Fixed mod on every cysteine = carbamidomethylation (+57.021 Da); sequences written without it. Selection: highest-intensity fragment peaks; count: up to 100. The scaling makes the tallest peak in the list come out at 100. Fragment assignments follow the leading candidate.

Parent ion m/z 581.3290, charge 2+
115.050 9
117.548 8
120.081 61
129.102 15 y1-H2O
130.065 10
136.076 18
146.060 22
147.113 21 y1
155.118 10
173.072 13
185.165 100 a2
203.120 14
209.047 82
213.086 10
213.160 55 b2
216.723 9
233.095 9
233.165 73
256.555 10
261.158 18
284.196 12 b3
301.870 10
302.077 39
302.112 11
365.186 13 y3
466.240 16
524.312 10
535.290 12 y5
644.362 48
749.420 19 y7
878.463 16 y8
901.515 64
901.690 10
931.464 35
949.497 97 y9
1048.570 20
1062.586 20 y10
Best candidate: VLAETLGLSMK
Reliability: confident
Elemental formula: C51H92N12O16S; Calculated monoisotopic mass: 1160.6475 Da; Share of listed intensity explained: 37%; Species: Liquorilactobacillus hordei; Measured neutral mass: 1160.643 Da; Residues the ladder does not order: T5-L6, G7-L8, S9-M10

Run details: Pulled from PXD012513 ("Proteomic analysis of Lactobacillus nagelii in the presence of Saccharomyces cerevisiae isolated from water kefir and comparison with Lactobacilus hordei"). Cultures TCA-precipitated, acetone washed, urea lysis with glass-bead disruption, DTT reduction, chloroacetamide alkylation, trypsin digestion, C18 desalting; nanoLC C18 120 min gradient on Q Exactive HF, data-dependent HCD, label-free. Sample details: organism: Liquorilactobacillus hordei; strain: TMW 1.1822; material: whole culture cells; treatment: none (single culture); time: 10 hour; medium: water kefir medium. Protein digestion was performed with trypsin. Measured on Q Exactive HF (HCD).